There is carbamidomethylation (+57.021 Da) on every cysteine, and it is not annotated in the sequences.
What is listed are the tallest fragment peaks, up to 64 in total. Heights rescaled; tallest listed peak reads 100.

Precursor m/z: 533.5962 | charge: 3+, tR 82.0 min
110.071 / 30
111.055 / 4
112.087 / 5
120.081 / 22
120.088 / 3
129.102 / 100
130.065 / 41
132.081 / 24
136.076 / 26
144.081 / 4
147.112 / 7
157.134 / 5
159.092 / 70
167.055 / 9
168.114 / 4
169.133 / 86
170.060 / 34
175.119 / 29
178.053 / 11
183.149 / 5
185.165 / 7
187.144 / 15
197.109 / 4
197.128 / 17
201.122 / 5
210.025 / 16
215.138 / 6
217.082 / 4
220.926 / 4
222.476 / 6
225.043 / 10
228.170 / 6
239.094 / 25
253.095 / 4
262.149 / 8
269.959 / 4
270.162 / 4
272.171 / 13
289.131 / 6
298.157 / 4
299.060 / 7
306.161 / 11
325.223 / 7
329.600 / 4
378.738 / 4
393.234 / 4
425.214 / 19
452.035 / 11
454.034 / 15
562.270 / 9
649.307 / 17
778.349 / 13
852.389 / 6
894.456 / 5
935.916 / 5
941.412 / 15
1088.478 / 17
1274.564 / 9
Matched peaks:
175.119  y1
262.149  y2
425.214  y3
562.270  y4
649.307  y5
778.349  y6
941.412  y7
1088.478  y8
1274.564  y9
197.128  b2
325.223  b3
169.133  a2
217.082  internal ES
228.170  internal VK
110.071  imm. H
112.087  imm. R-NH3
120.081  imm. F
136.076  imm. Y
159.092  imm. W
Leading candidate: PVKWFYESHYSR
Conf.: 99%
Alternative assignments: -
Precursor mass error: -0.6 ppm; Intensity explained: 47%; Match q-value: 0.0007; Neutral mass: 1597.767 Da; Order not shown by the fragments: P1-V2

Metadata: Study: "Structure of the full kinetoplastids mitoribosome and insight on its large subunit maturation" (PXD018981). The study's record names Leishmania tarentolae and Trypanosoma cruzi cruzi. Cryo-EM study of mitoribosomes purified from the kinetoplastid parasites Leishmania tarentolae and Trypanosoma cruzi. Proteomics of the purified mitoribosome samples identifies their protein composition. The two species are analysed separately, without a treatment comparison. Protease used: trypsin. Note that the data were acquired on Q Exactive with HCD fragmentation.